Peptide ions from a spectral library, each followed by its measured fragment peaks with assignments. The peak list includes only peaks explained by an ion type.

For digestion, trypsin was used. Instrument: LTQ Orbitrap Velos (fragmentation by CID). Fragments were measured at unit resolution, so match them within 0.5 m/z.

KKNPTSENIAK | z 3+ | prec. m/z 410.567
(262.66, 26.9) = b7 3+
(393.07, 89.9) = b7 2+
(404.96, 53.0) = prec-H2O 3+
(445.37, 12.0) = y4
(542.49, 33.2) = b10 2+ or y10-H2O 2+
(551.54, 60.1) = y10 2+
(574.52, 17.6) = y5
(661.43, 100.0) = y6
(662.50, 28.3) = y6 13C
Reliability: almost certain, 99%

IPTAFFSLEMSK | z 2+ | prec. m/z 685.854
(530.39, 4.7) = b5
(571.99, 36.8) = y10-H2O 2+
(607.47, 5.6) = y5
(629.51, 100.0) = y11 2+
(676.77, 29.3) = prec-H2O 2+
(694.42, 9.4) = y6
(841.40, 36.0) = y7
(842.43, 14.1) = y7 13C
(988.66, 26.2) = y8 or b9-H2O
(1059.61, 17.8) = y9
(1060.57, 7.8) = y9 13C
(1160.60, 20.3) = y10
(1161.65, 16.9) = y10 13C
(1257.65, 7.0) = y11
Reliability: almost certain, 99%

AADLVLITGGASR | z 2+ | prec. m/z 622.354
(390.30, 19.1) = y4
(429.24, 34.6) = y5-H2O
(447.29, 80.5) = y5
(448.23, 26.5) = y5 13C
(470.31, 35.8) = b5
(548.33, 58.8) = y6
(565.40, 36.6) = b6-H2O
(583.42, 47.0) = b6
(661.47, 51.2) = y7
(678.42, 19.4) = b7-H2O
(696.45, 47.6) = b7
(774.47, 75.5) = y8
(779.57, 19.0) = b8-H2O
(797.53, 100.0) = b8
(836.50, 41.8) = b9-H2O
(854.52, 25.4) = b9
(982.61, 20.0) = b11
Reliability: almost certain, 99%

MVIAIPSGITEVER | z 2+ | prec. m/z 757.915
(387.18, 2.2) = a4
(415.18, 15.6) = b4
(500.33, 3.9) = a5
(528.33, 19.9) = b5
(633.31, 2.5) = y5
(642.88, 4.8) = y12 2+
(882.51, 2.4) = b9
(987.55, 100.0) = y9
(988.55, 10.6) = y9 13C
(1100.64, 6.6) = y10
(1101.67, 1.7) = y10 13C
(1171.76, 4.4) = y11
Reliability: almost certain, 99%